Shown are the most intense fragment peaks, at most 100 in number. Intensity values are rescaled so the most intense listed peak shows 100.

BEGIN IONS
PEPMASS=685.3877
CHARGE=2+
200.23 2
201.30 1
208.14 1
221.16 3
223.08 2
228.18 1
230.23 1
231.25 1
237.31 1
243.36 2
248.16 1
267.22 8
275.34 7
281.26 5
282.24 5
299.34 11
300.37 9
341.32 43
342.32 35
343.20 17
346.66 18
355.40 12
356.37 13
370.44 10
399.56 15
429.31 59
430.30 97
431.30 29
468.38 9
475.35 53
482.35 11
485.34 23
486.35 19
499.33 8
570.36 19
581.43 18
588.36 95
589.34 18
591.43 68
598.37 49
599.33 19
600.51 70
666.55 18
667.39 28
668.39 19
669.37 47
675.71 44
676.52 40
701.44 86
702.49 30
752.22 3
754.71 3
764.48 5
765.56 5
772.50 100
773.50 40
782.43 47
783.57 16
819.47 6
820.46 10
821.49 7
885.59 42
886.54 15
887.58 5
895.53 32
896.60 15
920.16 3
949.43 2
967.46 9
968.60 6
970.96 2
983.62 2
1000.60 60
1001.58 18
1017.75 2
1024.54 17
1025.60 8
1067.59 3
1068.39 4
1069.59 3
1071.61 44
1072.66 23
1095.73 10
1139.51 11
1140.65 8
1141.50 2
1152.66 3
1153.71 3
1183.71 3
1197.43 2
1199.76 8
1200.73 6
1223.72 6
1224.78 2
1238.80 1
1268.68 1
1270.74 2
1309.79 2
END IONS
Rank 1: VAQADLAIIEAGAK, very high
Modifications: none
Precursor error: -0.3 ppm
Bond coverage: 12 of 13
Protein match: Sll1481 protein (sll1481, P74617)
Organism: Synechocystis sp.
Precursor neutral mass: 1368.761 Da
Residues the ladder does not order: V1-A2
Matched peaks: 275.34: y3 | 281.26: b3-18 | 299.34: b3 | 468.38: b5-17 | 475.35: y5 | 485.34: b5 | 570.36: a6 or y6-18 | 581.43: b6-17 | 588.36: y6 | 589.34: y6 isotope | 598.37: b6 | 599.33: b6 isotope | 600.51: y12^2+ | 669.37: b7 | 701.44: y7 | 702.49: y7 isotope | 764.48: b8-18 | 765.56: b8-17 | 772.50: y8 | 773.50: y8 isotope | 782.43: b8 | 783.57: b8 isotope | 885.59: y9 | 886.54: y9 isotope | 895.53: b9 | 896.60: b9 isotope | 983.62: y10-17 | 1000.60: y10 | 1001.58: y10 isotope | 1024.54: b10 | 1025.60: b10 isotope | 1067.59: a11 | 1071.61: y11 | 1072.66: y11 isotope | 1095.73: b11 | 1152.66: b12 | 1199.76: y12 | 1200.73: y12 isotope | 1223.72: b13 | 1224.78: b13 isotope

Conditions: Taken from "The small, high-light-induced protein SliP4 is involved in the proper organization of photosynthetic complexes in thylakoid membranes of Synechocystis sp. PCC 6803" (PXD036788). Biological source: Synechocystis sp. PCC 6803. Anti-FLAG pull-down of SliP4:3xFLAG from solubilised membranes, clear-native/SDS-PAGE, Coomassie-stained bands/spots excised, in-gel trypsin digestion; LTQ Orbitrap Velos with CID ion-trap MS/MS. The protease here was trypsin. The spectra were recorded on LTQ Orbitrap Velos. Fragment m/z values are accurate only to about 0.5.